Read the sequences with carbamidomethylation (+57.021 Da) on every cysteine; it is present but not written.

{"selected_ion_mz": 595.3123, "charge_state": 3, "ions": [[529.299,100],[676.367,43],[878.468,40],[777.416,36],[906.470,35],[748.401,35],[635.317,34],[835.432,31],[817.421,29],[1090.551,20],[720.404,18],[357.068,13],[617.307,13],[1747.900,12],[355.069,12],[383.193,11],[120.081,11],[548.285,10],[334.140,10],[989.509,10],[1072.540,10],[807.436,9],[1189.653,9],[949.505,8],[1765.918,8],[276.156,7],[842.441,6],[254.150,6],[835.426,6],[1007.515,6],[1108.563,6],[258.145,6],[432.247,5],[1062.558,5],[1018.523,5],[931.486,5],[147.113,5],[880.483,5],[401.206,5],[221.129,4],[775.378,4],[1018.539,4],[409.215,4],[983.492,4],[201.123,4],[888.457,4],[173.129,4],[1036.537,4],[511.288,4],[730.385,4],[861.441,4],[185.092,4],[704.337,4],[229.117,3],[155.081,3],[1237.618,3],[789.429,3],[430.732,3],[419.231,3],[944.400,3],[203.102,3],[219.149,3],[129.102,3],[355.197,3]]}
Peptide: YRVESLSATTFPGVEK
Assignment confidence: very strong, 98%
Also possible: none found
PTMs: none; Formula: C80H126N20O26; Calculated mass: 1782.9152 Da; Matched intensity: 81%; Backbone bonds with an ion: 11 of 15; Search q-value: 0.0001; Stretches of unproven order: Y1-E4, G13-V14
Peak identities:
ion	m/z
y1	147.113
y2	276.156
y4	432.247
y5	529.299
y6	676.367
y7	777.416
y8	878.468
y9	949.505
y10	1036.537
b4	548.285
b5	635.317
b6	748.401
b7	835.432
b8	906.470
b9	1007.515
b10	1108.563
y1-H2O	129.102
y2-H2O	258.145
y5-H2O	511.288
y8-NH3	861.441
y8-H2O++	430.732
y9-H2O	931.486
y10-H2O	1018.523
b5-H2O	617.307
b6-H2O	730.385
b7-H2O	817.421
b7-H2O++	409.215
b8-H2O	888.457
b9-H2O	989.509
b10-H2O	1090.551
b11-H2O	1237.618
a6	720.404
a7	807.436
int(PG)	155.081
int(SL-CO)	173.129
int(TT-H2O)	185.092
int(SL)	201.123
int(TT)	203.102
int(VE)	229.117
int(PGV)	254.150
int(PGVE)	383.193
imm. F	120.081

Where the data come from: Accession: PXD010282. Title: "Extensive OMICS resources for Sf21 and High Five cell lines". The study's record names Spodoptera frugiperda and Trichoplusia ni. Sample details: strain: High Five; material: cells; extract: tryptic peptides, high pH reversed-phase prefractionated; method: MaxQuant Andromeda peak list, HCD FTMS. Protease: trypsin. Fragments with a clear isotope pattern were recalculated as singly charged ions.